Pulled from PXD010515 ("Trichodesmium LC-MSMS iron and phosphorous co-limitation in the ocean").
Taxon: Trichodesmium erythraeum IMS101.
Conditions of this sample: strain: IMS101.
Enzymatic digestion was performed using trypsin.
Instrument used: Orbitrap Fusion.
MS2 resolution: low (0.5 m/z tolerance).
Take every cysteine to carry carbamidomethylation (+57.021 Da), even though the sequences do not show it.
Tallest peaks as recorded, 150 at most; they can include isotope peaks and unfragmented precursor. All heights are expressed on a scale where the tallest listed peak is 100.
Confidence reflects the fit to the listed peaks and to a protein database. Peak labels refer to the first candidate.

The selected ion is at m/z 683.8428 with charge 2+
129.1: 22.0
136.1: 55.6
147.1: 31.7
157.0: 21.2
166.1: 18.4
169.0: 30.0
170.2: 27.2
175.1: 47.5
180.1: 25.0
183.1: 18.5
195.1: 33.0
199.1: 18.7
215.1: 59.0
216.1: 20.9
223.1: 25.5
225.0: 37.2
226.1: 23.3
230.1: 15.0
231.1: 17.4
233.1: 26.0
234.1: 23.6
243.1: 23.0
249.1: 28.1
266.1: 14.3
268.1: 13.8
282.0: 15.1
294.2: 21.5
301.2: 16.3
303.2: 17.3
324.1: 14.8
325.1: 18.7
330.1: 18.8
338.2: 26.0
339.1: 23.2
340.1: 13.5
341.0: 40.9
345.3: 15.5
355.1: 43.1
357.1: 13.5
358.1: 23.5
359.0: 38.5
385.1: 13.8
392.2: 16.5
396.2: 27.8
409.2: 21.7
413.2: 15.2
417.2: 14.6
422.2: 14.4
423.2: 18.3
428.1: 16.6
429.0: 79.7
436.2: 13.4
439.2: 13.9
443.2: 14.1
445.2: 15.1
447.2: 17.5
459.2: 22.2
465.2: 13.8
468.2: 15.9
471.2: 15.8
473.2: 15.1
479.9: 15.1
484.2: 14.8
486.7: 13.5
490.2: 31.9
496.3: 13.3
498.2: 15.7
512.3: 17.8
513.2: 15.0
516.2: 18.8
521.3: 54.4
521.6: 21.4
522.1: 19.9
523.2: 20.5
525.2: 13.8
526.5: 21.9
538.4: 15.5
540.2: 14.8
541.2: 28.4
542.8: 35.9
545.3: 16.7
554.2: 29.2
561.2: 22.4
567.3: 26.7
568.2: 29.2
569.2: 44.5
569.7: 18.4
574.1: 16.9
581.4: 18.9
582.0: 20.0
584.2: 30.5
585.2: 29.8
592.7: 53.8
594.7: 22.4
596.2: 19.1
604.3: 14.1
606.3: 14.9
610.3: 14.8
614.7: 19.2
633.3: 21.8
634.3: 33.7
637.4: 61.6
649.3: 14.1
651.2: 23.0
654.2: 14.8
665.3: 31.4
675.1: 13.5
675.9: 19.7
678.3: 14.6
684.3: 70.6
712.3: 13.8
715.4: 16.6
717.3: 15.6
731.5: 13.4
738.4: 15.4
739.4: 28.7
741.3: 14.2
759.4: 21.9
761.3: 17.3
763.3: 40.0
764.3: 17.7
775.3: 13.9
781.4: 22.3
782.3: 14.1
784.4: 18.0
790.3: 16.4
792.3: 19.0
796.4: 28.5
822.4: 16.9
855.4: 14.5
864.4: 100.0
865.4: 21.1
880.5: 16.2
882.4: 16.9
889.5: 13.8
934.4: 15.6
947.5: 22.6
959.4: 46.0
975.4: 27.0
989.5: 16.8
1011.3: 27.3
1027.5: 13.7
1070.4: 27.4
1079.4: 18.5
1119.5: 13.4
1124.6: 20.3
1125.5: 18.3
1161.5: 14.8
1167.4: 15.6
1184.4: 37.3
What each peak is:
147.1,y1
234.1,y2
521.3,y5
634.3,y6
763.3,y7
864.4,y8
1124.6,y10
243.1,b2
604.3,b5
129.1,y1-H2O
417.2,y4-NH3
225.0,b2-H2O
338.2,b3-H2O
215.1,a2
764.3,y7 isotope
865.4,y8 isotope
1125.5,y10 isotope
Rank 1: EILM(ox)TELSEASK, fairly high, 90%
Elemental formula: C57H99N13O23S; Calculated mass: 1365.6697 Da; Error: +0.9 ppm; Observed mass: 1365.671 Da; Residues whose order the peaks leave open: E1-I2, L3-M4, S8-A10